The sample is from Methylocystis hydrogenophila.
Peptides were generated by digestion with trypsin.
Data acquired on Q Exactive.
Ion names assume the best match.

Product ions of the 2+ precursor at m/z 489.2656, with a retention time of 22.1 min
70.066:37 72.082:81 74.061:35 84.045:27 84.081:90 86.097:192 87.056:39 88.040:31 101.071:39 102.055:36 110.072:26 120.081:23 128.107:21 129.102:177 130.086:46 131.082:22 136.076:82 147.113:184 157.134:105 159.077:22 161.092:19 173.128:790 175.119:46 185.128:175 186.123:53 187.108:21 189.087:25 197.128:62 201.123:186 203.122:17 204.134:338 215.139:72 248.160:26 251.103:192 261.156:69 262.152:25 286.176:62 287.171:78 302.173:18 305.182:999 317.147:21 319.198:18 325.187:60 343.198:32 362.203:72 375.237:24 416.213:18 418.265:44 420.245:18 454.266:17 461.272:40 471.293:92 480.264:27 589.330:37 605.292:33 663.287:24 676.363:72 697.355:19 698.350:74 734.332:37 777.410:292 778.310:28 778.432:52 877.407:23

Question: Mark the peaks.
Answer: 147.113 [y1 +K] | 261.156 [y2 +N] | 362.203 [y3 +T] | 461.272 [y4 +V] | 589.330 [y5 +Q] | 676.363 [y6 +S] | 777.410 [y7 +T] | 201.123 [b2 +SI] | 302.173 [b3 +T] | 129.102 [y1-H2O] | 130.086 [y1-NH3] | 173.128 [a2] | 480.264 [parent-H2O++] | 317.147 [internal TSQ] | 416.213 [internal TSQV] | 72.082 [Imm-V] | 74.061 [Imm-T] | 84.045 [Imm-Q-NH3] | 84.081 [Imm-K-NH3] | 86.097 [Imm-L/I] | 87.056 [Imm-N] | 101.071 [Imm-Q]

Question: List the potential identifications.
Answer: SITSQVTNK
Estimated confidence: very high